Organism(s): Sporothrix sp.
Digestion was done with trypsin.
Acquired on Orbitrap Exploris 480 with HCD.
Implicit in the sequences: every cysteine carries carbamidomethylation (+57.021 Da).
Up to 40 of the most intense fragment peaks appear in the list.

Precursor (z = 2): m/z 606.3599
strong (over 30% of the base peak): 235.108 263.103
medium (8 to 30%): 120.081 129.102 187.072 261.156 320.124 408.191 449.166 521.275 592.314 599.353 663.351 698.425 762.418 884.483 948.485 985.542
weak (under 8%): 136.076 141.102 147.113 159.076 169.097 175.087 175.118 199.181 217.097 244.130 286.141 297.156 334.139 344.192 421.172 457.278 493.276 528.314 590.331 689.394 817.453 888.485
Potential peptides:
* ILPAQVTNSLR - 90%
Mods: none; Error: +1.5 ppm; Bond coverage: 6 of 10; Source protein: EDC4-like protein pdc1 beta-propeller domain-containing protein (SEPCBS119000_003812, A0ABP0DNN8); Residues whose order the peaks leave open: T7-L10
Ions assigned:
175.118 y1
199.181 a2
493.276 y9 2+
590.331 y5
689.394 y6
817.453 y7
888.485 y8
985.542 y9